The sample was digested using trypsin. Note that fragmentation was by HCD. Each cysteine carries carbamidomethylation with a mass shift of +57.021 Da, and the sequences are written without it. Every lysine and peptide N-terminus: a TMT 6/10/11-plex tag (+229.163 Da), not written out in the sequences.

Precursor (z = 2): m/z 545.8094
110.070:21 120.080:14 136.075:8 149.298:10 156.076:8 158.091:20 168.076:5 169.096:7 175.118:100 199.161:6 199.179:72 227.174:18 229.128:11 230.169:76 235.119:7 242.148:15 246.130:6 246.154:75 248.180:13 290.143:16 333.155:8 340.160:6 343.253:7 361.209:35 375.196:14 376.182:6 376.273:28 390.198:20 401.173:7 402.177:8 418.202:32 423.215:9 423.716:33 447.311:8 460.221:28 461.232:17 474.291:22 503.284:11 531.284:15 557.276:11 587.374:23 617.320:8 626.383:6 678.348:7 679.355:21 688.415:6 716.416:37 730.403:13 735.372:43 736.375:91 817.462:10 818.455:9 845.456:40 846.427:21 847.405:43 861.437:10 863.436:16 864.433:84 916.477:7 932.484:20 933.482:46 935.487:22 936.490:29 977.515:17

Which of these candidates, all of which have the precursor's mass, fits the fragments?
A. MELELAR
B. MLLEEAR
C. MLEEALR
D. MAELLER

Option B: MLLEEAR. Matching the b and y ions to the spectrum gives 5 for A, 10 for B, 5 for C and 3 for D.

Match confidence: 99%
What each peak is: y1 (175.118), y2 (246.154), y3 (375.196), y5 (617.320), y6 (730.403), b1 (361.209), b2 (474.291), b3 (587.374), b4 (716.416), b5 (845.456), y1-NH3 (158.091), y2-NH3 (229.128), a5 (817.462), intact tag (230.169)